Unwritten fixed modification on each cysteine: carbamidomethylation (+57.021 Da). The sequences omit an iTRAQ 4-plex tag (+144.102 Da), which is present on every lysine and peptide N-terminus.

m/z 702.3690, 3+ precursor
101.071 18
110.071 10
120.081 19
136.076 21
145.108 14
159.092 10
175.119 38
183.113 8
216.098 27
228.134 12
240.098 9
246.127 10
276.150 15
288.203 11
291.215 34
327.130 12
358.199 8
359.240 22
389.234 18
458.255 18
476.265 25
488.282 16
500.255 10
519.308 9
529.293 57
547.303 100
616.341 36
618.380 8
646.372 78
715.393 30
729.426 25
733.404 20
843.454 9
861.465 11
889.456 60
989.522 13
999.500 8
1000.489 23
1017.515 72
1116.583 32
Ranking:
1) MLSAVSQQVQCIQEALR, 99%
Modifications: only the fixed ones | Monoisotopic mass: 2104.0891 Da | Error: -1.9 ppm | Explained intensity: 86% | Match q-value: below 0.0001 | Taxon: Mus musculus | Residues whose order the peaks leave open: none
Explained peaks:
175.119 y1
288.203 y2
359.240 y3
488.282 y4
616.341 y5
729.426 y6
889.456 y7
1017.515 y8
1116.583 y9
276.150 b1
389.234 b2
476.265 b3
547.303 b4
646.372 b5
733.404 b6
861.465 b7
989.522 b8
999.500 y8-H2O
1000.489 y8-NH3
500.255 y8-H2O^2
458.255 b3-H2O
529.293 b4-H2O
715.393 b6-H2O
843.454 b7-H2O
519.308 a4
618.380 a5
216.098 int(SQ)
228.134 int(QV)
101.071 imm Q
145.108 whole tag

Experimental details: Material from Mus musculus was analysed. Conditions of this sample: material: sperm; itraq mix: Cmtm4 knockout and wild type. Enzyme: trypsin. MS used: Q Exactive.